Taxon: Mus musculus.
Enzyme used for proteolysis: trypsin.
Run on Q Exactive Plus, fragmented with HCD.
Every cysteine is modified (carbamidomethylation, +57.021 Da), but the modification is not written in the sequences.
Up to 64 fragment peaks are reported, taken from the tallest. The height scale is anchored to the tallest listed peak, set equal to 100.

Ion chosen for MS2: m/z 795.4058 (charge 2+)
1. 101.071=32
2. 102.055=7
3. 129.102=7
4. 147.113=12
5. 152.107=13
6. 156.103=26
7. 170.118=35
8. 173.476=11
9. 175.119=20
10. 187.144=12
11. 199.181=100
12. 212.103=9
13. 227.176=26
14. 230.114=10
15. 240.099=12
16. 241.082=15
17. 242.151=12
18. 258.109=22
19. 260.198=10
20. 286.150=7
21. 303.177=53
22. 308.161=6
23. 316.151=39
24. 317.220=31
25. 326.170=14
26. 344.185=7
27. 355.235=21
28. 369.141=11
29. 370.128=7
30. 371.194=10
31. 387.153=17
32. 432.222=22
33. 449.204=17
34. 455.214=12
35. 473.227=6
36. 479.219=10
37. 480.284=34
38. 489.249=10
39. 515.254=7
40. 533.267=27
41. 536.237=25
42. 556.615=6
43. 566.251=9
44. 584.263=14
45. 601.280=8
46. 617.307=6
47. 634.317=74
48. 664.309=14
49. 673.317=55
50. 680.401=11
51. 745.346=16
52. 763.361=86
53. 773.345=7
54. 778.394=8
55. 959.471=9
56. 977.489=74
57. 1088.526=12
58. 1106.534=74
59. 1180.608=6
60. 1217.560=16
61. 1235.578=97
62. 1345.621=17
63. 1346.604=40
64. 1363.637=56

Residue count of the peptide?
It has 12 residues.

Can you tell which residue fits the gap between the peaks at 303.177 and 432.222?
Observed difference: 129.045. Matching residue: glutamate (E). Residue mass: 129.043.

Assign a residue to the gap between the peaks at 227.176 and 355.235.
The gap equals 128.059 and corresponds to glutamine (Q), which has a residue mass of 128.059.

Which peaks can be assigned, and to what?
175.119 y1+ +R
303.177 y2+ +Q
432.222 y3+ +E
533.267 y4+ +T
634.317 y5+ +T
763.361 y6+ +E
977.489 y7+ +K[hydroxyisobutyryl]
489.249 y7++
1106.534 y8+ +E
1235.578 y9+ +E
1363.637 y10+ +Q
227.176 b2+ +LI
355.235 b3+ +Q
286.150 y2-NH3+
515.254 y4-H2O+
745.346 y6-H2O+
959.471 y7-H2O+
1088.526 y8-H2O+
1217.560 y9-H2O+
1345.621 y10-H2O+
1346.604 y10-NH3+
673.317 y10-H2O++
199.181 a2+
230.114 internal-QE-CO
240.099 internal-QE-H2O
242.151 internal-IQ
258.109 internal-QE
326.170 internal-EK[hydroxyisobutyryl]-H2O
344.185 internal-EK[hydroxyisobutyryl]
369.141 internal-QEE-H2O
371.194 internal-IQE
387.153 internal-QEE
455.214 internal-EEK[hydroxyisobutyryl]-H2O
473.227 internal-EEK[hydroxyisobutyryl]
601.280 internal-QEEK[hydroxyisobutyryl]
101.071 imm. Q
102.055 imm. E

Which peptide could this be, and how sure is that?
LIQEEK[hydroxyisobutyryl]ETTEQR - highly likely

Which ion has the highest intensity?
m/z 199.181 is due to a2+, that is, the first 2 residues (LI), charge 1+, minus CO.

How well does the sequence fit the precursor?
The error is +1.6 ppm relative to the theoretical m/z of 795.4045.